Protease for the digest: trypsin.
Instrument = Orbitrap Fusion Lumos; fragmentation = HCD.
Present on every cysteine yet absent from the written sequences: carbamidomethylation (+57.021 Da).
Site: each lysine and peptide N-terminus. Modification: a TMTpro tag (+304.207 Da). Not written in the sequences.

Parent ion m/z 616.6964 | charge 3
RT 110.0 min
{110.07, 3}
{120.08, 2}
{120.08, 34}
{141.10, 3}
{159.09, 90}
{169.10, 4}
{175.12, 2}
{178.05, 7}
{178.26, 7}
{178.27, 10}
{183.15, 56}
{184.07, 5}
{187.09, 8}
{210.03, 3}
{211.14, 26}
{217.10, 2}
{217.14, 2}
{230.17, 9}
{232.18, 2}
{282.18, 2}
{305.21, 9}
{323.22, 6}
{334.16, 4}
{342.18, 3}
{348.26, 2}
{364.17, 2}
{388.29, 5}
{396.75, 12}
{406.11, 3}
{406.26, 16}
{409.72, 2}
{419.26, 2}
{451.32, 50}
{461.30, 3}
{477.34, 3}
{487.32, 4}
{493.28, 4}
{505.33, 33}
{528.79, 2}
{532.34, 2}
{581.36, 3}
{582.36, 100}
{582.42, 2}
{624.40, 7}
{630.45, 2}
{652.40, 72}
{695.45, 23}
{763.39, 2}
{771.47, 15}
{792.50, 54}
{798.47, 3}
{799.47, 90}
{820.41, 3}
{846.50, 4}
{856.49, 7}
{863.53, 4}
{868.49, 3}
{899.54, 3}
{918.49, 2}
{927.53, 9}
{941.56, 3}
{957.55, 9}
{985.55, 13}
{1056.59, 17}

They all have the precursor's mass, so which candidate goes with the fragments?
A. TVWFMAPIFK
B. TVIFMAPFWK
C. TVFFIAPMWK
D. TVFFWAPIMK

Answer: D
Count the b and y ions that match: 3 for A, 3 for B, 5 for C and 12 for D.

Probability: 0.99
Ion assignments: 120.08 [imm(F)] | 141.10 [int(AP-CO)] | 159.09 [imm(W)] | 169.10 [int(AP)] | 183.15 [int(PI-CO)] | 211.14 [int(PI)] | 282.18 [int(API)] | 305.21 [tag ion] | 334.16 [int(FW)] | 342.18 [int(PIM)] | 396.75 [y4++] | 406.26 [b1+] | 451.32 [y1+] | 477.34 [a2+] | 487.32 [b2-H2O+] | 505.33 [b2+] | 582.36 [y2+] | 624.40 [a3+] | 652.40 [b3+] | 695.45 [y3+] | 771.47 [a4+] | 792.50 [y4+] | 799.47 [b4+] | 863.53 [y5+] | 957.55 [a5+] | 985.55 [b5+] | 1056.59 [b6+]